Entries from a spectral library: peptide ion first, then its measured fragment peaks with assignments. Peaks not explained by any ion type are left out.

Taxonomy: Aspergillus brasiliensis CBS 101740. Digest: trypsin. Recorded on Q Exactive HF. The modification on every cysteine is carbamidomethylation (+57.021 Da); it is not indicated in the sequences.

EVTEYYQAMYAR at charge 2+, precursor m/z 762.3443
136.076   0.38 "immonium Y"
175.118   0.26 "y1"
201.122   0.77 "a2"
203.101   0.16 "internal TE-CO"
213.086   0.18 "internal TE-H2O"
229.117   0.27 "b2"
231.096   0.49 "internal TE"
246.156   0.19 "y2"
312.151   0.19 "b3-H2O"
409.218   0.23 "y3"
441.197   0.21 "b4-H2O"
540.255   0.17 "y4"
611.293   0.48 "y5"
739.348   0.51 "y6"
902.417   1.00 "y7"
1065.475   0.69 "y8"
1194.519   0.30 "y9"
1295.575   0.36 "y10"
P(correct): 0.99